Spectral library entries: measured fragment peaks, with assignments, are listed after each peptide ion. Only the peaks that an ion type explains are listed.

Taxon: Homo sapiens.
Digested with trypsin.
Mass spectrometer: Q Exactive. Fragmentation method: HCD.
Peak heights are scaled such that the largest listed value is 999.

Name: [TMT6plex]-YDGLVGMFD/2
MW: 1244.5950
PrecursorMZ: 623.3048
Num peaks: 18
120.081 999 imm F
161.074 29 internal GM-CO
189.069 18 internal GM
230.170 145 cleaved tag
281.113 239 y2
365.239 38 a1
393.232 56 b1
508.260 235 b2
565.282 349 b3
650.371 389 a4
660.358 21 b4-H2O
678.366 702 b4
749.439 81 a5
777.434 245 b5
806.461 17 a6
834.456 787 b6
937.502 76 a7
965.494 70 b7
Confidence in the match: firm, 99%

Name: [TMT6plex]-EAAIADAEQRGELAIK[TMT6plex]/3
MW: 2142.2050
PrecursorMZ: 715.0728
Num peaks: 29
187.071 82 internal AD
230.170 972 cleaved tag
331.217 226 a1
359.212 501 b1
376.276 715 y1
402.254 84 a2
430.250 354 b2
473.292 86 a3
489.360 299 y2
501.287 653 b3
560.397 341 y3
563.844 86 y8-NH3^2
572.356 621 y8^2
614.371 451 b4
642.840 109 b10^2
672.396 999 y10^2
673.481 264 y4
685.408 242 b5
735.868 102 b12^2
765.427 125 y12^2
800.435 968 b6
821.968 125 y13^2
827.933 139 b14^2
857.489 124 y14^2
859.545 303 y6
871.471 224 b7
893.005 200 y15^2
998.618 90 y7-NH3
1000.513 274 b8
Confidence in the match: firm, 99%

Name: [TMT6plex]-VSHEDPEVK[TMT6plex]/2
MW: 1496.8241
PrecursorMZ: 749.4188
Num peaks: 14
225.099 45 internal SH
230.170 477 cleaved tag
301.244 98 a1
329.238 167 b1
376.275 222 y1
416.270 78 b2
475.343 203 y2
525.336 53 a3
553.329 68 b3
682.371 214 b4
701.439 999 y4
797.398 479 b5
816.461 59 y5
1169.605 81 y8
Confidence in the match: firm, 99%